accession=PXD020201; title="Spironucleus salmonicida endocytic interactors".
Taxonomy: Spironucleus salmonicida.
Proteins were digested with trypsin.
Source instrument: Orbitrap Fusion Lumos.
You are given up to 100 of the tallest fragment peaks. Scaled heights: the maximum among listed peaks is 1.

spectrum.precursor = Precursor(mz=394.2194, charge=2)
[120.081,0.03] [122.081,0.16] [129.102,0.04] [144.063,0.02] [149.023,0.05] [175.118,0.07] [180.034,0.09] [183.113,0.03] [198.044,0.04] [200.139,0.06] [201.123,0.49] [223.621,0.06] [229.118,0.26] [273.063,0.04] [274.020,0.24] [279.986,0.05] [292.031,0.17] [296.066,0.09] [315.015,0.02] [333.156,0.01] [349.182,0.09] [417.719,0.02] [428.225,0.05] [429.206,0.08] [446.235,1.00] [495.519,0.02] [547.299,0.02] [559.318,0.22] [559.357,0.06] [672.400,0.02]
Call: DLLPSSR
Probability correct: 99%
PTMs: none | Monoisotopic mass: 786.4236 Da | Error: +0.9 ppm | Backbone bonds with an ion: 5 of 6 | Protein: Uncharacterized protein (SS50377_12975, V6M1F7) | Organism: Spironucleus salmonicida | Precursor neutral mass: 786.424 Da | Stretches of unproven order: none
Ions assigned:
| m/z | ion |
|---|---|
| 175.118 | y1+ |
| 201.123 | a2+ |
| 223.621 | y4++ |
| 229.118 | b2+ |
| 349.182 | y3+ |
| 428.225 | y4-H2O+ |
| 429.206 | y4-NH3+ |
| 446.235 | y4+ |
| 559.318 | y5+ |
| 672.400 | y6+ |